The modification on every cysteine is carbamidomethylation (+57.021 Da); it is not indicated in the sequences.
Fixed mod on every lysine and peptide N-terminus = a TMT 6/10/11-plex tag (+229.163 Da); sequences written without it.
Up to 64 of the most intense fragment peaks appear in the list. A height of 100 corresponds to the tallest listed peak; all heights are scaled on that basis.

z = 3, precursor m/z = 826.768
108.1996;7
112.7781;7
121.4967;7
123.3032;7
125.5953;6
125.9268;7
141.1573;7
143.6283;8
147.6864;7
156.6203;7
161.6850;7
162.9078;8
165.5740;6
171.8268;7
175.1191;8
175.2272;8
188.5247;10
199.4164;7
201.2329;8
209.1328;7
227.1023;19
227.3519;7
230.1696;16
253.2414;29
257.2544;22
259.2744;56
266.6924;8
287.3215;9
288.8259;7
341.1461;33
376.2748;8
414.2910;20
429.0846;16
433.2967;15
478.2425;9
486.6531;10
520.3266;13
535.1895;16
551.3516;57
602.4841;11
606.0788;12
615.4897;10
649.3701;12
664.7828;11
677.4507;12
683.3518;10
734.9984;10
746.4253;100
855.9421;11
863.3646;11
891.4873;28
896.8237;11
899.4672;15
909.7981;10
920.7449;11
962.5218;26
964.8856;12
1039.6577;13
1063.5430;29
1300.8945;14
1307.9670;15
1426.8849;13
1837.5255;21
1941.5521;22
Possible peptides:
1. AIHPENAPENISTEPESGK: 99%
PTMs: only the fixed ones
Calculated mass: 2477.2804 Da
Matched intensity: 37%
Bonds covered: 10 of 18
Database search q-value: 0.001
Observed mass: 2477.282 Da
Residues whose order the peaks leave open: A1-I2, P4-N6, P8-I11, S12-E14
Fragment ions: 376.2748 -> y1, 433.2967 -> y2, 520.3266 -> y3, 649.3701 -> y4, 746.4253 -> y5, 1063.5430 -> y8, 414.2910 -> b2, 551.3516 -> b3, 891.4873 -> b6, 962.5218 -> b7, 341.1461 -> int PEN, 230.1696 -> tag ion

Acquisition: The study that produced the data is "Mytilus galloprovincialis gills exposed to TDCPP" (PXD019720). Organism of origin: Mytilus galloprovincialis. Recorded for this sample: run type: fraction series; material: gills; mixed conditions: control, solvent control (acetone) and TDCPP 10 µg/L at 7 and 28 days; extract: high pH reversed-phase peptide fraction; fraction: fraction 2. Protease: trypsin. MS used: LTQ Orbitrap Elite.